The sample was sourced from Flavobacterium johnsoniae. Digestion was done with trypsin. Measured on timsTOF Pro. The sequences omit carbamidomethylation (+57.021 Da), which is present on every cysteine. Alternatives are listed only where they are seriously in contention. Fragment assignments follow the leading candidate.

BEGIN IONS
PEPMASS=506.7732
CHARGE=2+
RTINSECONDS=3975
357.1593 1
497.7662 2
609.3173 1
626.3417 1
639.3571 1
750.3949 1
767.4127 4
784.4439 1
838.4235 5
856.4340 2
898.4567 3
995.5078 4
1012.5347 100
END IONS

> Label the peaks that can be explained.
{"y6": 784.4439, "b3 +PMQ": 357.1593, "b5 +IR": 626.3417, "b7 +PD": 838.4235, "y5-NH3": 639.3571, "y6-NH3": 767.4127, "y7-NH3": 898.4567, "b5-NH3": 609.3173, "prec-H2O^2": 497.7662, "prec": 1012.5347}

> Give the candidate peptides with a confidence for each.
PMQIRPDR
How sure: high

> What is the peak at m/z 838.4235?
m/z 838.4235 is assigned as b7, that is, the first 7 residues (PMQIRPD), charge 1+.

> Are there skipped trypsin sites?
None.

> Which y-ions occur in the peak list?
y6.

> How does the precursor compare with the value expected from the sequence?
m/z calculated: 506.7715. Resulting error: +3.4 ppm.